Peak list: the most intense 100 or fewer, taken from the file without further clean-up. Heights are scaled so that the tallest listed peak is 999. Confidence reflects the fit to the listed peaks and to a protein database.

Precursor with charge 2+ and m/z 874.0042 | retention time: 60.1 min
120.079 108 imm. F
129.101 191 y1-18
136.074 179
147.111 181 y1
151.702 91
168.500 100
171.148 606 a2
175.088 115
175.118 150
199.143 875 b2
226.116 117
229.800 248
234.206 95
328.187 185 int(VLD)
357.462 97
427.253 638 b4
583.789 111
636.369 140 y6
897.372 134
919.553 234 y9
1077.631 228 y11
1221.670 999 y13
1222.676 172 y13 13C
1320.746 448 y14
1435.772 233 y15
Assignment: VVLDVGSGTGILSLFAAK
Assignment confidence: good, 90%
Other candidates: none close
Modified residues: none
Molecular formula: C80H135N19O24
Calculated mass: 1745.9927 Da
Mass error: +0.6 ppm
Matched intensity: 78%
Backbone bonds with an ion: 8 of 17
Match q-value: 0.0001
From protein: Histone arginine methyltransferase PRMT1 (TGGT1_219520, A0A125YYW7)
Position in protein: 110-127
Taxon: Toxoplasma gondii

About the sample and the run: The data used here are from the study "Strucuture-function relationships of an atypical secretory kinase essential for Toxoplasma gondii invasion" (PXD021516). Sample from Toxoplasma gondii GT1. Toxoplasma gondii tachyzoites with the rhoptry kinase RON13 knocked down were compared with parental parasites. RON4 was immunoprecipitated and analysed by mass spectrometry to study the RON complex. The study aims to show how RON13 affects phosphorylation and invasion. The proteins were cleaved with trypsin. Analysis was carried out on Q Exactive Plus.